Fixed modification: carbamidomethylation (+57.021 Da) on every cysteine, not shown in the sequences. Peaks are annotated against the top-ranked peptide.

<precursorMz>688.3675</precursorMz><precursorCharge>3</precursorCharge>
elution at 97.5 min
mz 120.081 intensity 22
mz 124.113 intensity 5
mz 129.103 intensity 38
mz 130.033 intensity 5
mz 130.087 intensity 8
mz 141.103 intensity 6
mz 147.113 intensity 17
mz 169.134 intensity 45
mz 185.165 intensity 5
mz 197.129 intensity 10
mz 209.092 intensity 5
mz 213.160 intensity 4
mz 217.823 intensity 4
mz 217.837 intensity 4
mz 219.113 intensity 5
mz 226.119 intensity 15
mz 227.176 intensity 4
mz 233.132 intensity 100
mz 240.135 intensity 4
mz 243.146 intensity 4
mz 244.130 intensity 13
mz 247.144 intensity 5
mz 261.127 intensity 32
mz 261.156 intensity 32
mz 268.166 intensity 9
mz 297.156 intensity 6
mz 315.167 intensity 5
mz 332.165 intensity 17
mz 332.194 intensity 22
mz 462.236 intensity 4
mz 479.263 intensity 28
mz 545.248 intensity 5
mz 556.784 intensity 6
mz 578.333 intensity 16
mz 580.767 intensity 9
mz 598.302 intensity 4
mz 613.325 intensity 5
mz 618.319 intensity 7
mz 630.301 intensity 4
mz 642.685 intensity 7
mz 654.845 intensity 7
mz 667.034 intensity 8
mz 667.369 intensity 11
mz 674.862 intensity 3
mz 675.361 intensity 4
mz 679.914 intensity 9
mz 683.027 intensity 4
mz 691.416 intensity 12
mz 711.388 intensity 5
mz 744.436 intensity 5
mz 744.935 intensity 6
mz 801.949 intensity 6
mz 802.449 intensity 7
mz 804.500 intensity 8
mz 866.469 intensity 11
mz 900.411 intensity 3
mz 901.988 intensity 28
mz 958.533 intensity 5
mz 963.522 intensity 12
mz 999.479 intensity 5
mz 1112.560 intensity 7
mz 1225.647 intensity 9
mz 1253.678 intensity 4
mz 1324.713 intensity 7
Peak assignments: 147.113 is y1 +K, 261.156 is y2 +N, 332.194 is y3 +A, 479.263 is y4 +F, 240.135 is y4²⁺, 578.333 is y5 +V, 691.416 is y6 +L, 804.500 is y7 +L, 679.914 is y12²⁺, 744.436 is y13²⁺ +E, 801.949 is y14²⁺ +D, 958.533 is y17²⁺ +LAE, 261.127 is b2 +M[Oxidation]L, 332.165 is b3 +A, 545.248 is b9²⁺, 580.767 is b10²⁺ +A, 630.301 is b11²⁺ +V, 129.103 is y1-H2O, 130.087 is y1-NH3, 243.146 is y2-H2O, 244.130 is y2-NH3, 315.167 is y3-NH3, 462.236 is y4-NH3, 197.129 is b2-CH4SO, 268.166 is b3-CH4SO, 233.132 is a2, 667.034 is precursor-CH4SO³⁺, 185.165 is internal VL-CO, 213.160 is internal VL, 219.113 is internal FA, 227.176 is internal LL, 247.144 is internal VF, 120.081 is Imm-F, 667.369 is precursor-CH4SO³⁺ M+1, 744.935 is y13²⁺ M+1, 802.449 is y14²⁺ M+1
Candidate: M[Oxidation]LAEDELRDAVLLVFANK 99%
Chemical formula: C91H151N23O29S; Bonds covered: 15 of 17; Observed mass: 2062.081 Da

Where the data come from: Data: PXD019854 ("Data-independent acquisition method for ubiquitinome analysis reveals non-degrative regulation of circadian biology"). Origin (species): Homo sapiens. Conditions of this sample: strain: U2OS; material: cells; treatment: MG132 (proteasome inhibitor); dose: 10 µM; time: 4 h; medium: DMEM with 10% fetal bovine serum; extract: diGly (K-ε-GG) antibody enrichment; fraction: pool P1. enzyme=trypsin. Peptides were fragmented with HCD and the spectra were recorded on Q Exactive.